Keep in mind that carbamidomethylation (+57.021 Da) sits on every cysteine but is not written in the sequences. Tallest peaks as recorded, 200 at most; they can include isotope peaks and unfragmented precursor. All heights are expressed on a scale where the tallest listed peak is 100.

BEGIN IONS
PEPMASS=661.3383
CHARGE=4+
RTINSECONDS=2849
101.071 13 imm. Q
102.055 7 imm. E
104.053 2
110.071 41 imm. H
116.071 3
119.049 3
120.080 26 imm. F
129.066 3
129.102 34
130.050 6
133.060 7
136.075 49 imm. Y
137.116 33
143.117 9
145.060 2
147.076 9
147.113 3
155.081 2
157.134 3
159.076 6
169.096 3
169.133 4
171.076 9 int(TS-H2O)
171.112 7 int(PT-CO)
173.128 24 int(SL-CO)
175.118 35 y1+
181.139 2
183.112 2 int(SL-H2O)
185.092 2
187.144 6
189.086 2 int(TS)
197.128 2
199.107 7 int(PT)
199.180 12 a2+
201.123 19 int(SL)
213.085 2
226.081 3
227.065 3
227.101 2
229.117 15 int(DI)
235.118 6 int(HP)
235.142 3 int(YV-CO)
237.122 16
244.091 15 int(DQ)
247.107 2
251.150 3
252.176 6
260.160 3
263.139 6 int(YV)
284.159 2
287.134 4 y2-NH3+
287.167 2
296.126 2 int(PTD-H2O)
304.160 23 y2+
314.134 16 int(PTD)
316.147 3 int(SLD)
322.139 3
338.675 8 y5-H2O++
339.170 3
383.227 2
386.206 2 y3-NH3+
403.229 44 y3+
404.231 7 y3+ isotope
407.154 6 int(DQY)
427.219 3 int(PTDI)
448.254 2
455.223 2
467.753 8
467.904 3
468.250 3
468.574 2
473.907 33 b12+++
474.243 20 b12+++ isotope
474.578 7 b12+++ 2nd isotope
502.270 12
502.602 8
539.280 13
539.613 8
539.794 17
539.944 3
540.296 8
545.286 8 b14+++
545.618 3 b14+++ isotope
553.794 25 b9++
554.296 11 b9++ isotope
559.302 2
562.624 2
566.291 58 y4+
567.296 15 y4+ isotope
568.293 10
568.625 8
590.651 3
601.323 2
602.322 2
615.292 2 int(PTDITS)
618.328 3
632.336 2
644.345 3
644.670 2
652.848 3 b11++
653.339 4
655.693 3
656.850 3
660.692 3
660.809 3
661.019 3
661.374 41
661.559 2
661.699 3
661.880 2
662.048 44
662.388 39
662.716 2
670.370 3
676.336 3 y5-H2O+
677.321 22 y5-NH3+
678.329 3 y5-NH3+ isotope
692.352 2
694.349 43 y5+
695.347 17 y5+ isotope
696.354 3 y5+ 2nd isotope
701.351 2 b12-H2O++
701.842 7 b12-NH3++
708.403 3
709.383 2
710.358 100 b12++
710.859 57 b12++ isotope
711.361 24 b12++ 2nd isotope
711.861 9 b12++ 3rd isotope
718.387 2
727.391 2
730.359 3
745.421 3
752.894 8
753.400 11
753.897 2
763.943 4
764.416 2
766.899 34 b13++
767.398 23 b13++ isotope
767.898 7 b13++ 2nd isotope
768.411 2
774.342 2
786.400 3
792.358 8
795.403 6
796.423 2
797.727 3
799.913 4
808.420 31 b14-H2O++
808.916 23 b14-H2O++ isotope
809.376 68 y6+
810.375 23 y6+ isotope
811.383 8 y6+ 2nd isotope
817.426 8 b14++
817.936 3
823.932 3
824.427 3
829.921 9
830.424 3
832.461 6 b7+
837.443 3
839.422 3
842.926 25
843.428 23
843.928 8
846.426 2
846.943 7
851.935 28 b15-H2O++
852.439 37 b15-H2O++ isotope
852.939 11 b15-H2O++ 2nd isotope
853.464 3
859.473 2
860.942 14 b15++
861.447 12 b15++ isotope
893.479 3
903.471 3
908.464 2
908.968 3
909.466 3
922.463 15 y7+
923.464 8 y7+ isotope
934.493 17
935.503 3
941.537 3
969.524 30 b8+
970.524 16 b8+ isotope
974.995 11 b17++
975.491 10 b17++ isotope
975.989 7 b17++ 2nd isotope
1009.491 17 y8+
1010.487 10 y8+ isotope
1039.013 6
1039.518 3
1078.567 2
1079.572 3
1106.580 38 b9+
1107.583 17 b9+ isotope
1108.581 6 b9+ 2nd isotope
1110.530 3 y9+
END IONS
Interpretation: LLRFQSSHHPTDITSLDQYVER (confidence 99%)
Mods: none
Calculated monoisotopic mass: 2641.3249 Da
Precursor error: -0.3 ppm
Matched intensity: 67%
Source protein: Endoplasmin (HSP90B1, P14625)
Position in protein: 509-530
Order not shown by the fragments: L1-S7, P10-T11

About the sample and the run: Taxonomy: Homo sapiens. Conditions of this sample: material: cell lysate; method: SILAC, Q Exactive; silac pair: MCF-10A vs MCF-7. Proteins were digested with trypsin. Fragmented using HCD.